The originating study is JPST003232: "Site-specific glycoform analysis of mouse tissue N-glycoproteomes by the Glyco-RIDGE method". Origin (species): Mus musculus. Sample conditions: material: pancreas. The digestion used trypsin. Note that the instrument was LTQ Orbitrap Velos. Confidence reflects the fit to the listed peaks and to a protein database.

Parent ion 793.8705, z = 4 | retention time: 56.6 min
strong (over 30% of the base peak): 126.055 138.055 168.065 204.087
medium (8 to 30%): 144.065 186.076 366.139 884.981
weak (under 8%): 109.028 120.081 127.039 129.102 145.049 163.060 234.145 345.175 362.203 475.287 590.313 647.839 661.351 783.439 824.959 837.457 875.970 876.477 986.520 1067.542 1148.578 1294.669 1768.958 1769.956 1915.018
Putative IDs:
1) LHRLN(+1606.59)ASIADLQSK, strong, 90%
Molecular formula: C129H218N26O65
Precursor mass error: -0.7 ppm
Intensity explained: 82%
Backbone bonds with an ion: 5 of 13
Precursor neutral mass: 3171.453 Da
Annotated peaks: y2 = 234.145 | y3 = 362.203 | y4 = 475.287 | y5 = 590.313 | y6 = 661.351 | y1-H2O = 129.102 | y3-NH3 = 345.175 | ox HexNAc fragment = 138.055 | ox HexNAc fragment = 144.065 | ox HexNAc-2H2O = 168.065 | ox HexNAc-H2O = 186.076 | ox HexNAc = 204.087 | ox HexHexNAc = 366.139 | Y0 2+ = 783.439 | Y1 2+ = 884.981 | Y2 2+ = 986.520 | Y3 2+ = 1067.542 | Y4 2+ = 1148.578 | Y1 = 1768.958 | Y1+Fuc = 1915.018 | Y1 isotope = 1769.956